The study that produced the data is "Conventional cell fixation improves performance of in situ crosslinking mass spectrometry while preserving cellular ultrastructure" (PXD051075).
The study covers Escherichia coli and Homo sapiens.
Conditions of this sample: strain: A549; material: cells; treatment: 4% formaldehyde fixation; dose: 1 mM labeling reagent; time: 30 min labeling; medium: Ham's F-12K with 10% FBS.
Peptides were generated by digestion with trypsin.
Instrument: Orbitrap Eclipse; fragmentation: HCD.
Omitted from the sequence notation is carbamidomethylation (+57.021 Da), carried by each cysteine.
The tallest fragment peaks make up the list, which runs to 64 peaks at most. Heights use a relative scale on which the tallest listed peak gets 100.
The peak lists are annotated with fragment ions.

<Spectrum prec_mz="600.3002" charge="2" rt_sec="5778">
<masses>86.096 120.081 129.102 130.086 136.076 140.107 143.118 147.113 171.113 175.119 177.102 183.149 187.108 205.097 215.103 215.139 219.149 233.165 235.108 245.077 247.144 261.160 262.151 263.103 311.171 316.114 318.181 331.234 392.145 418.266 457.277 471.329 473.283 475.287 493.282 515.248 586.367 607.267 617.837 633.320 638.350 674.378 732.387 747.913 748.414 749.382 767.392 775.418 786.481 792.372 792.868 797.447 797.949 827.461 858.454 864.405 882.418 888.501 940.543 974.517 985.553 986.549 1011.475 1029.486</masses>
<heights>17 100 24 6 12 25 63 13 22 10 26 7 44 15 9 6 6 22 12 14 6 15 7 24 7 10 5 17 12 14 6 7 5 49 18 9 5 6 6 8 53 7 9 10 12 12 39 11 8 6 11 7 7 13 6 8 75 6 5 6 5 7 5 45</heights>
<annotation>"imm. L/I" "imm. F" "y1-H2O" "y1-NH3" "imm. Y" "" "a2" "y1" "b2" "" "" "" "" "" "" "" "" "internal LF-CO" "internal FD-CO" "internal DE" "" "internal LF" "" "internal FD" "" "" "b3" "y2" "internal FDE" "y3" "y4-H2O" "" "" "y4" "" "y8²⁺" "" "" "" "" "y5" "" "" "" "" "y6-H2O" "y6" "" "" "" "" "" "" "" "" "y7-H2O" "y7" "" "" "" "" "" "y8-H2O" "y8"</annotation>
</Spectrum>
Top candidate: GLFDEYGSK[+56.0262]K
Reliability: 90%
Elemental formula: C55H82N12O18; Calculated monoisotopic mass: 1198.5870 Da; Mass error: -1.0 ppm; Matched intensity: 65%; Bonds covered: 8 of 9; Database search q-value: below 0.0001; Residues the ladder does not order: G1-L2